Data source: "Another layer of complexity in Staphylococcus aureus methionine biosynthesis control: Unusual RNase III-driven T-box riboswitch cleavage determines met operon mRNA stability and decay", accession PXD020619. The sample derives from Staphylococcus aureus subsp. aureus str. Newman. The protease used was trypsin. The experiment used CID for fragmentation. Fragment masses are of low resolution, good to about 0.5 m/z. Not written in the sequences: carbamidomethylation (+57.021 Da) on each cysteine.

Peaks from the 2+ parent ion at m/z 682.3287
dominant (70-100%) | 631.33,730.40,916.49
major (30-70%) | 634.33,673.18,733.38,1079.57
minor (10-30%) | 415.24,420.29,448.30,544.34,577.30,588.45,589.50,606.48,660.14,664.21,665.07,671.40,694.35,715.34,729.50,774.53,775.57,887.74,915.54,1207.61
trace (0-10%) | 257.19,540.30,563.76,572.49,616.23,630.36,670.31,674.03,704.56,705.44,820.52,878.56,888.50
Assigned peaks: 415.24 y3 +TER(+10), 544.34 y4 +E, 631.33 y5 +S, 730.40 y6 +V, 916.49 y7 +W, 1079.57 y8 +Y, 540.30 y8^2, 1207.61 y10 +GA, 448.30 b5, 634.33 b6 +W, 733.38 b7 +V, 820.52 b8 +S, 616.23 b6-18, 715.34 b7-18, 257.19 a4, 420.29 a5, 705.44 a7, 673.18 precursor-18^2
Peptide matches:
#1 GVGAYWVSETER(+10) 99%
Theoretical neutral mass: 1362.6443 Da
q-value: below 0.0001
Protein match: Phage major head protein (NWMN_0294, A0A0H3K6S6)
Protein positions: 61-72
Protein's organism: Staphylococcus aureus